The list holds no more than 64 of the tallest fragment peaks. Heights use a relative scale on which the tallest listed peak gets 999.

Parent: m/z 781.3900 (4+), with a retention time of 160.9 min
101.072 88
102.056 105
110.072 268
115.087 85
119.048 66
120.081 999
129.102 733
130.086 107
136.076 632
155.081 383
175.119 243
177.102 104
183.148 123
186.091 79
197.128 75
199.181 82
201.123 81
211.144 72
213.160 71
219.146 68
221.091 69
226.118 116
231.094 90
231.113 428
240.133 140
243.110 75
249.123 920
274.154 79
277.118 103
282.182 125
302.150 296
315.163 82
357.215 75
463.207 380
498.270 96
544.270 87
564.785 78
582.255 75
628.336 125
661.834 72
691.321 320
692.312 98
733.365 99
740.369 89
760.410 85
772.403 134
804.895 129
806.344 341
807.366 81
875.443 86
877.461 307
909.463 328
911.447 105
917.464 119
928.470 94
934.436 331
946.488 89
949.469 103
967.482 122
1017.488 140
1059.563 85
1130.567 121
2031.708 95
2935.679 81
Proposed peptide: EFPGFLENQKDPLAVDKIM[Oxidation]KDLDQC[Carbamidomethyl]R
Reliability: 90%
Calculated monoisotopic mass: 3121.5213 Da
Bond coverage: 8 of 25
Species: Homo sapiens
Precursor neutral mass: 3121.531 Da
Assignments:
175.119: y1
463.207: y3
691.321: y5
806.344: y6
661.834: y10^2
909.463: y15^2
949.469: y24^3
277.118: b2
934.436: b8
1130.567: y9-CH4SO
102.056: a1
249.123: a2
282.182: internal PLA
302.150: internal FPG
357.215: internal DKI
101.072: Q immonium
120.081: F immonium

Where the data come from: Organism of origin: Homo sapiens. Proteome profiling of primary human endothelial cells and fibroblasts activated with interleukin 1-beta, fractionated into secreted, cytoplasmic and nuclear proteins and quantified label-free. This dataset holds the nuclear protein fraction of untreated (control) normal human dermal fibroblasts. The sample: material: primary fibroblasts; treatment: untreated control; extract: nuclear protein fraction; method: LC-MS/MS Q Exactive, data-dependent, label-free. The digestion used trypsin. Fragmentation by HCD.